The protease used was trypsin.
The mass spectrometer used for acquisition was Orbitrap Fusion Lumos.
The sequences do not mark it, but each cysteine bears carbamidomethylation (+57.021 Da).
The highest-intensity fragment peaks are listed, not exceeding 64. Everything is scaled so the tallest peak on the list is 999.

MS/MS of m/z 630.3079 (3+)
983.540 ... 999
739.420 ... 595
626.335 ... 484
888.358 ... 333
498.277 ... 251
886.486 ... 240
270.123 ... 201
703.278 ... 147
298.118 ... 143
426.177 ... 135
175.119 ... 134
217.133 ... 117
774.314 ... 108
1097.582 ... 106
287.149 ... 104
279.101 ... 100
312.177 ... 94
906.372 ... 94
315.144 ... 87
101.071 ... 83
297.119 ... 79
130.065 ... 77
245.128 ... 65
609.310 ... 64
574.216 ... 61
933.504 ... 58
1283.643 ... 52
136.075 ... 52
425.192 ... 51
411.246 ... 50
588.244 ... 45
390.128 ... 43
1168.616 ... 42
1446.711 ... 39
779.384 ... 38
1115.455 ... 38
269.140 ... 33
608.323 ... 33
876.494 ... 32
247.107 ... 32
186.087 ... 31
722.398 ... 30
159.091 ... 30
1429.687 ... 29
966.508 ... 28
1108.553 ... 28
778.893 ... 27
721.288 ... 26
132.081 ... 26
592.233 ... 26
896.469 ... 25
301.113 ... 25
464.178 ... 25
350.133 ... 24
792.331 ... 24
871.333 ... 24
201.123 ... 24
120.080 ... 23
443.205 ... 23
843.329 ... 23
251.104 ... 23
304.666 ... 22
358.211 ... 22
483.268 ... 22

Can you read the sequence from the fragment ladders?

For the precursor at m/z 630.3079 in charge state 3+, the neutral mass is 1887.902 Da.

Series: y; read from: C-terminus; start: water plus a proton (19.018):
y1 175.119: +156.101 = R
y2 312.177: +137.058 = H
y3 411.246: +99.069 = V
y4 498.277: +87.031 = S
y5 626.335: +128.058 = Q
y6 739.420: +113.085 = L/I
y7 886.486: +147.066 = F
y8 983.540: +97.054 = P
y9 1097.582: +114.042 = N
y10 1168.616: +71.034 = A
y11 1283.643: +115.027 = D
y12 1446.711: +163.068 = Y
From the last y ion up to MH+: 442.20 = a gap, not read here

b series, N-terminal end first, starting from the mass of a proton (1.007):
b2 315.144: +314.137 = a mass that would fit Q + W
b3 443.205: +128.061 = Q
b5 721.288: +278.083 = a mass that would fit D + Y, or M + M(+15.99)
b6 792.331: +71.043 = A
b7 906.372: +114.041 = N

The steps fix [314.137 Da]QYDANPFLQSVHR, where a mass stands for residues that they leave open. Any L could be I.

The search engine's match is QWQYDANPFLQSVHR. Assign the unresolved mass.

314.137 = QW (calculated 314.138)
The whole peptide comes to 1887.902 Da, against 1887.902 measured.

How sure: secure
Peaks accounted for:
101.071,a(1)
120.080,F immonium
136.075,Y immonium
159.091,W immonium
175.119,y(1)
186.087,int(AN)
217.133,int(PF-CO)
245.128,int(PF)
287.149,a(2)
298.118,b(2)-NH3
301.113,int(DAN)
304.666,y(5)-H2O^2
312.177,y(2)
315.144,b(2)
350.133,int(YDA)
358.211,int(PFL)
411.246,y(3)
425.192,b(3)-H2O
426.177,b(3)-NH3
443.205,b(3)
464.178,int(YDAN)
483.268,y(8)-H2O^2
498.277,y(4)
608.323,y(5)-H2O
609.310,y(5)-NH3
626.335,y(5)
703.278,b(5)-H2O
721.288,b(5)
722.398,y(6)-NH3
739.420,y(6)
774.314,b(6)-H2O
792.331,b(6)
886.486,y(7)
888.358,b(7)-H2O
906.372,b(7)
966.508,y(8)-NH3
983.540,y(8)
1097.582,y(9)
1168.616,y(10)
1283.643,y(11)
1429.687,y(12)-NH3
1446.711,y(12)